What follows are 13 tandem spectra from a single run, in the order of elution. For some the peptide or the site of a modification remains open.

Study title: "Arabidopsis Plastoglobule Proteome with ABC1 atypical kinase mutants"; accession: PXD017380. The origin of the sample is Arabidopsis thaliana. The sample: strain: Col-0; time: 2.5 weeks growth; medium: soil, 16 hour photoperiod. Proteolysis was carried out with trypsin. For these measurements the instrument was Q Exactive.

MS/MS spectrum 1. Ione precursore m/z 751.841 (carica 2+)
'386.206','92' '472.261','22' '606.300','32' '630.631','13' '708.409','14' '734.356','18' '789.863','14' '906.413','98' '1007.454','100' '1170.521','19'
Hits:
1. FANYTGDQGYPGGR [very likely, 90%]
Elemental formula: C66H91N19O22
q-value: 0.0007
Cleavage: one end was not made by the enzyme
Annotation: {"606.300": "y6", "734.356": "y7", "906.413": "y9", "1007.454": "y10", "1170.521": "y11"}

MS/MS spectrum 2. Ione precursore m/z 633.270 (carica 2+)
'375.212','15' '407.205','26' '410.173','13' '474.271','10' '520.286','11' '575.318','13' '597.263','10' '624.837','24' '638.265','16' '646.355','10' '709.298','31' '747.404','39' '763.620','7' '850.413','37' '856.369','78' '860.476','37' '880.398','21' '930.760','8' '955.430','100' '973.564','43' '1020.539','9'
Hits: unassigned

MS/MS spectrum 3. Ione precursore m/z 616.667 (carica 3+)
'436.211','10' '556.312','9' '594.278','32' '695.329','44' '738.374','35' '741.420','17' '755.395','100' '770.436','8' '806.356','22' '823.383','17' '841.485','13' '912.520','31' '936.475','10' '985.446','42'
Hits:
1. AKVEQITAALQTGTSSDK [very likely, 90%]
Elemental formula: C77H134N22O30
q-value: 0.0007
Cleavage: one end was not made by the enzyme
Annotation: {"436.211": "y4", "594.278": "y6", "695.329": "y7", "823.383": "y8", "936.475": "y9", "556.312": "b5", "770.436": "b7", "841.485": "b8", "912.520": "b9", "806.356": "y8-NH3", "741.420": "b15-H2O^2+"}

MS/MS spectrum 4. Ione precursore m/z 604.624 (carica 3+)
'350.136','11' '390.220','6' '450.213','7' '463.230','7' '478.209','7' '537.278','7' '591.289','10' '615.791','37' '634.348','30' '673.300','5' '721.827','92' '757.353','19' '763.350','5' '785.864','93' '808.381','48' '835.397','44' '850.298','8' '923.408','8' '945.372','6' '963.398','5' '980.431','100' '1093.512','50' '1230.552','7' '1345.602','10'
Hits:
1. AAVGAPDHLGDC[+71.0371]PFSQR [likely, 70%]
Annotation: {"537.278": "y4", "808.381": "y6", "923.408": "y7", "980.431": "y8", "1093.512": "y9", "615.791": "y10^2+", "1345.602": "y11", "673.300": "y11^2+", "721.827": "y12^2+", "757.353": "y13^2+", "785.864": "y14^2+", "835.397": "y15^2+", "963.398": "y8-NH3", "463.230": "int(PDHL)"}

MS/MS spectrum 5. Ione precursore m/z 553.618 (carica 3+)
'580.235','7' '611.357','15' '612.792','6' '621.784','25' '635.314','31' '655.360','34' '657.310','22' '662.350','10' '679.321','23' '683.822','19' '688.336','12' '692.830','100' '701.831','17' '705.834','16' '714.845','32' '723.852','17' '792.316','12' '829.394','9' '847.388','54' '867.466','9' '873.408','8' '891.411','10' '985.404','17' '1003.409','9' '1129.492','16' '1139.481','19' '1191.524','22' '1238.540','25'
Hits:
1. LVAAIDGQPDPGGPTVK plus an aluminium ion in place of three protons (+23.958 Da), site not determined [toss-up, 40%]
Annotation: {"891.411": "y9", "1191.524": "y12", "688.336": "y14^2+", "723.852": "y15^2+", "873.408": "y9-H2O", "679.321": "y14-H2O^2+", "714.845": "y15-H2O^2+"}

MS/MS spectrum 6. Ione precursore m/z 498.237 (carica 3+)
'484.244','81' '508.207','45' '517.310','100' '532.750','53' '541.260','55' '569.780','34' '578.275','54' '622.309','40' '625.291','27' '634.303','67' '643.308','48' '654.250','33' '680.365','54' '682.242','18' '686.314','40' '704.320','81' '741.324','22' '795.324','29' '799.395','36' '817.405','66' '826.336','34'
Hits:
1. YETNPALYGELAK plus an aluminium ion in place of three protons (+23.958 Da), site not determined [toss-up, 40%]
Annotation: {"484.244": "y4", "541.260": "y5", "704.320": "y6", "817.405": "y7", "508.207": "b4", "686.314": "y6-H2O", "799.395": "y7-H2O"}

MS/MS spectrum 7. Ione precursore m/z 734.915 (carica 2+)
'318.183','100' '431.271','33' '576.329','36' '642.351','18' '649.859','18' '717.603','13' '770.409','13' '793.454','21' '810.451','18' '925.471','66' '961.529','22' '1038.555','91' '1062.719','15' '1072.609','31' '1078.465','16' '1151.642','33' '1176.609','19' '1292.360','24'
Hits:
1. GLFIIDKEGVIQH [near certain, 99%]
Elemental formula: C68H109N17O19
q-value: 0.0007
Cleavage: one end was not made by the enzyme
Annotation: {"810.451": "y7", "925.471": "y8", "1038.555": "y9", "1151.642": "y10", "576.329": "y10^2+", "649.859": "y11^2+", "318.183": "b3", "431.271": "b4", "1072.609": "b10"}

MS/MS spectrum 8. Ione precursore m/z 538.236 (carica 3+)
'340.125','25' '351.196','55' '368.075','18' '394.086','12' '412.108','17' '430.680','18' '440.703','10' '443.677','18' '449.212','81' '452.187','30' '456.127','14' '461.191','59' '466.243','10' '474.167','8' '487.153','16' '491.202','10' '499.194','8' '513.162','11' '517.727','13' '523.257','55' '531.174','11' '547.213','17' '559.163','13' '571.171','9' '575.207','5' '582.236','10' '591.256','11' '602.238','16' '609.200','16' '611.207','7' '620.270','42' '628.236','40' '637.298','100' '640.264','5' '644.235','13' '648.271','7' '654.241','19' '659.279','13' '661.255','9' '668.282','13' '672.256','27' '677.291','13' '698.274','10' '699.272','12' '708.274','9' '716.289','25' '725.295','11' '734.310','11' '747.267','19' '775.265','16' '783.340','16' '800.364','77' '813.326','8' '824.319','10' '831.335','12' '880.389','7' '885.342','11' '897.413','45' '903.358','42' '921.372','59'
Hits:
1. TNTDFLPYNGDGFK with an aluminium ion in place of three protons (+23.958 Da); the site is not settled [toss-up, 40%]
Annotation: {"523.257": "y5", "637.298": "y6", "800.364": "y7", "897.413": "y8", "449.212": "y8^2+", "456.127": "b4", "716.289": "b6", "813.326": "b7", "620.270": "y6-NH3", "783.340": "y7-NH3", "880.389": "y8-NH3", "440.703": "y8-NH3^2+", "640.264": "y11-NH3^2+", "698.274": "b6-H2O", "699.272": "b6-NH3"}

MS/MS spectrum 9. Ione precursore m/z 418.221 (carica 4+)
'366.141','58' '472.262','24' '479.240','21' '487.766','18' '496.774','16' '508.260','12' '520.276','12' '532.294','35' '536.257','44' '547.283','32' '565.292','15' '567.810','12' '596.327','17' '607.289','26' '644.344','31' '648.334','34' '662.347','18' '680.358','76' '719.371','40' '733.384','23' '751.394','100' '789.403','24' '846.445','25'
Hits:
1. FAM[+15.9949]LGAAGAIAPEILGK with an aluminium ion in place of three protons (+23.958 Da) (unlocalised) [toss-up, 40%]
Annotation: {"680.358": "y6", "751.394": "y7", "496.774": "y10^2+", "532.294": "y11^2+", "567.810": "y12^2+", "596.327": "y13^2+", "366.141": "b3", "479.240": "b4", "536.257": "b5", "607.289": "b6", "565.292": "y5-H2O", "662.347": "y6-H2O", "733.384": "y7-H2O", "487.766": "y10-H2O^2+", "644.344": "y14-NH3^2+", "508.260": "a5"}

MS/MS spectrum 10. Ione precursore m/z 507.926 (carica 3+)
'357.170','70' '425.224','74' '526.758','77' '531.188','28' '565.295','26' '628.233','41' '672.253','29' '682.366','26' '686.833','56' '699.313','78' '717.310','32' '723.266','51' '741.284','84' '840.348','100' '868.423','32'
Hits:
1. INELLVVEYYSR with an aluminium ion in place of three protons (+23.958 Da) (unlocalised) [toss-up, 40%]
Annotation: {"741.284": "y5", "840.348": "y6", "526.758": "y8^2+", "357.170": "b3", "723.266": "y5-H2O"}

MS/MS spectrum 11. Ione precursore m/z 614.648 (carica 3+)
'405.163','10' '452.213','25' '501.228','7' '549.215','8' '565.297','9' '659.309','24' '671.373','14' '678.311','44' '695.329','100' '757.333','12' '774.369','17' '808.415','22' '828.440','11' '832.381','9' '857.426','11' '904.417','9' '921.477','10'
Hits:
1. WAM[+15.9949]LGAAGFIIPEALNK with an aluminium ion in place of three protons (+23.958 Da); the site is not settled [long shot, 25%]
2. W[+15.9949]AMLGAAGFIIPEALNK + an aluminium ion in place of three protons (+23.958 Da) (site open) [long shot, 10%]
Annotation, assuming the first: {"695.329": "y6", "808.415": "y7", "828.440": "y16^2+", "405.163": "b3", "774.369": "b8", "678.311": "y6-NH3", "921.477": "p^2+"}

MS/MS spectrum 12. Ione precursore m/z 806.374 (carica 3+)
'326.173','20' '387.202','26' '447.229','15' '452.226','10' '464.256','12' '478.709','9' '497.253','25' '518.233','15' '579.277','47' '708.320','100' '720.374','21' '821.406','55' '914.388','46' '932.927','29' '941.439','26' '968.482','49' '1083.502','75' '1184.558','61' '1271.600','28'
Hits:
1. GLMSFPLDGNNSTDFIEDW[+31.9898]VK [toss-up, 40%]
Annotation: {"464.256": "y3", "579.277": "y4", "708.320": "y5", "821.406": "y6", "968.482": "y7", "1083.502": "y8", "1184.558": "y9", "1271.600": "y10", "941.439": "y16^2+", "447.229": "y3-NH3", "932.927": "y16-NH3^2+", "518.233": "b5-H2O", "326.173": "int(PLD)"}

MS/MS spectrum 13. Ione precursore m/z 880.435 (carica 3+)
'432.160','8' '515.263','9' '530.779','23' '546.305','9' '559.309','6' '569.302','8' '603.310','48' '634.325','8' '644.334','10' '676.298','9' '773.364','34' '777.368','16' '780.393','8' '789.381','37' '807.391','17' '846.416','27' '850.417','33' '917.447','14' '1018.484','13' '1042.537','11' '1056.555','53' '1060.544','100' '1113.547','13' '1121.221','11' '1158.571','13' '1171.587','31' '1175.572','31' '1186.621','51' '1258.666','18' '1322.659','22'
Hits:
1. LTGTDVGYPGGLWFDPLGW[+3.9949]GSGSPAK [long shot, 30%]
Annotation: {"603.310": "y7", "850.417": "y9", "1060.544": "y11", "530.779": "y11^2+", "1175.572": "y12", "1322.659": "y13", "644.334": "b7", "807.391": "b8", "1018.484": "b11", "1042.537": "y11-H2O", "569.302": "b6-H2O", "789.381": "b8-H2O", "1113.547": "b12-H2O", "515.263": "int(PLGW[+3.9949]G)"}